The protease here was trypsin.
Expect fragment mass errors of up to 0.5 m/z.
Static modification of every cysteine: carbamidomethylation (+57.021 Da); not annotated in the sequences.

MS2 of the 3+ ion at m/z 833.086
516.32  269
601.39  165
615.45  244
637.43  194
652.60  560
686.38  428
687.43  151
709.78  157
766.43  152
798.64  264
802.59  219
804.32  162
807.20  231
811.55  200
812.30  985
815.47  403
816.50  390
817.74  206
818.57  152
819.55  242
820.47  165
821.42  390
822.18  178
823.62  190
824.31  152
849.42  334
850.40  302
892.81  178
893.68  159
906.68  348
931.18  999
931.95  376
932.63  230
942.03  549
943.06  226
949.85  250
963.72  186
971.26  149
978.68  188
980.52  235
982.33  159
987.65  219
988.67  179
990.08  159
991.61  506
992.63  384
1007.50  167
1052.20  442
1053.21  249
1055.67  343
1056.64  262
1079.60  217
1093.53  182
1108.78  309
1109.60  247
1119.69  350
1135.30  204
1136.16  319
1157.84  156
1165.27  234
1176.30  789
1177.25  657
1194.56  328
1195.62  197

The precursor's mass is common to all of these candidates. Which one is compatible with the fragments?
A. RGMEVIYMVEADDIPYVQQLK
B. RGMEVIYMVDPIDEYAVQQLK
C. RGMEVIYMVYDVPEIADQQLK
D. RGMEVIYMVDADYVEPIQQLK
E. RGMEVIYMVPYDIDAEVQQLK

B, sequence RGMEVIYMVDPIDEYAVQQLK. The number of matched b and y ions is 15 for A, 17 for B, 12 for C, 14 for D and 14 for E.

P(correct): 0.98
Fragment ions:
y4 516.32
y5 615.45
b11-H2O^2 637.43
y11^2 652.60
y6 or b6 686.38
y12^2 709.78
b7 or y7 849.42
y15^2 or b15^2 906.68
b16^2 942.03
b8 980.52
b17^2 991.61
b18^2 1055.67
b9 1079.60
y9 1093.53
b19^2 1119.69
b20^2 1176.30
b10 1194.56
b10 isotope 1195.62